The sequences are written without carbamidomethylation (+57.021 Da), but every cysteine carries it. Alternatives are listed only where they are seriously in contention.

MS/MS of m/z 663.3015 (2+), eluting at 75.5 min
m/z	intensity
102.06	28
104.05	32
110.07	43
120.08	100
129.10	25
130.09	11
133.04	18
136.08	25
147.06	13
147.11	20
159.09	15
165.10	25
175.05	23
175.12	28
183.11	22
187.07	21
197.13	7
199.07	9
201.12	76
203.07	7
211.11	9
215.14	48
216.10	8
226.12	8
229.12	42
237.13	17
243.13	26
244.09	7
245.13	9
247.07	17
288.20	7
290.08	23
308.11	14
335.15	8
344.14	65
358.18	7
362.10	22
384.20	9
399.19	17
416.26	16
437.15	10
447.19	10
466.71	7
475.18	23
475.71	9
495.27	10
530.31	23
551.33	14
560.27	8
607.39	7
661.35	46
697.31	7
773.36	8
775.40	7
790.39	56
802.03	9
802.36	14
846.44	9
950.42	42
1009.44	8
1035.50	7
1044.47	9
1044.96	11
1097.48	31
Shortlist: {"EVFCEMNGALR": "99%"}
Elemental formula: C55H88N16O18S2
Calculated mass: 1324.5904 Da
Precursor error: -1.5 ppm
Backbone bonds with an ion: 8 of 10
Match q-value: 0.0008
Protein: Pyruvate carboxylase (NEMVEDRAFT_v1g159334, A7RIZ0)
Interpreted peaks: imm. F 120.08; a(2) 201.12; y(7) 790.39; y(6) 661.35; y(8) 950.42; b(2) 229.12; imm. M 104.05; y(9) 1097.48; y(1) 175.12; a(1) 102.06; int CE 290.08; y(5) 530.31; imm. C(cam) 133.04; y(4) 416.26; int FC 308.11; int FCE 437.15; b(2)-H2O 211.11; y(8)^2 475.71; y(7)-NH3 773.36; y(8)-H2O^2 466.71; y(2) 288.20; b(3)-H2O 358.18

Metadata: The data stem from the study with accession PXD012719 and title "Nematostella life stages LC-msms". The sample is from Nematostella vectensis. The sample was digested using trypsin. The instrument in this experiment was Q Exactive; ions were fragmented by HCD.